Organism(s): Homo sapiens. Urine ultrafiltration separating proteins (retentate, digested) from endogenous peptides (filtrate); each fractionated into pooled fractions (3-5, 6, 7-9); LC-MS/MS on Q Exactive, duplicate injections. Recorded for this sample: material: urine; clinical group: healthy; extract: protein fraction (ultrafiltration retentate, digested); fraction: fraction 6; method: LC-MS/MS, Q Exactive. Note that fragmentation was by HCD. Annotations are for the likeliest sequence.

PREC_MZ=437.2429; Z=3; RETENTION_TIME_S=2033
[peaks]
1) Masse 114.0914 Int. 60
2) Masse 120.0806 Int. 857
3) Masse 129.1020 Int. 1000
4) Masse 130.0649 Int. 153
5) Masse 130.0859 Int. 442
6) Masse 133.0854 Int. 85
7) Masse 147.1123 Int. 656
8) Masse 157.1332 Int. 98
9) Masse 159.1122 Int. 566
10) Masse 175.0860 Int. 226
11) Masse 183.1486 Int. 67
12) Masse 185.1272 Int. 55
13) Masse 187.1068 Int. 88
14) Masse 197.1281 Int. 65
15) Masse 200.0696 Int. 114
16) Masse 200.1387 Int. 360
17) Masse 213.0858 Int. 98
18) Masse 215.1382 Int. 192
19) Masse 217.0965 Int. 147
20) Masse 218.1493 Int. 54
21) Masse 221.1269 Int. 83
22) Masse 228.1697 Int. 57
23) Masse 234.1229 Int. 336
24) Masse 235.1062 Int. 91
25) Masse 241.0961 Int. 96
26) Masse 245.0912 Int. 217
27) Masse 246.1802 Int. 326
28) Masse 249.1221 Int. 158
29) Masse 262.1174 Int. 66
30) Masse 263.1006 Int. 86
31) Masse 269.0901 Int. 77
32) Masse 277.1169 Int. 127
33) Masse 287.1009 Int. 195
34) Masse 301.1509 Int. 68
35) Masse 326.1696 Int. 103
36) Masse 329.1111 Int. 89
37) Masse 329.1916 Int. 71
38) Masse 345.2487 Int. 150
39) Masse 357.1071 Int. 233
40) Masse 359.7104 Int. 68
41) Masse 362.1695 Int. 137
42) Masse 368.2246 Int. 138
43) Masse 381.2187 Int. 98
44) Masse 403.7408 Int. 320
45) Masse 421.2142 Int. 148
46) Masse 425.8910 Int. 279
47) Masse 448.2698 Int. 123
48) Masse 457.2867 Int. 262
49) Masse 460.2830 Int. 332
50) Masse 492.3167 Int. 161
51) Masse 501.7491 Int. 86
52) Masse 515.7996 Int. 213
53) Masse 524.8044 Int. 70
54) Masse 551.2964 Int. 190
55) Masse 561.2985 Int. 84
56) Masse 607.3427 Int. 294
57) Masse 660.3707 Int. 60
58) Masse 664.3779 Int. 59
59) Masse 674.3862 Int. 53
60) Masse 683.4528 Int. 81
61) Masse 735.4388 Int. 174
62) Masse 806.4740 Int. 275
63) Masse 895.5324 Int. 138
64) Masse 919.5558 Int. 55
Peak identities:
mz,ion
147.1123,y1
246.1802,y2
345.2487,y3
492.3167,y4
607.3427,y5
735.4388,y6
368.2246,y6^2
806.4740,y7
403.7408,y7^2
919.5558,y8
460.2830,y8^2
524.8044,y9^2
262.1174,b2
129.1020,y1-H2O
130.0859,y1-NH3
228.1697,y2-H2O
359.7104,y6-NH3^2
515.7996,y9-H2O^2
245.0912,b2-NH3
234.1229,a2
157.1332,int IA-CO
185.1272,int IA
200.1387,int AK
235.1062,int DF-CO
249.1221,int FE-CO
263.1006,int DF
277.1169,int FE
362.1695,int DFV
120.0806,imm. F
Candidates:
1. NFEIAKDFVVK: 99%
Molecular formula: C62H96N14O17
Precursor error: -0.7 ppm
Intensity explained: 61%
Cleavages seen: 9 of 10
Protein's organism: Homo sapiens
Precursor neutral mass: 1308.707 Da
Order taken from the database: N1-F2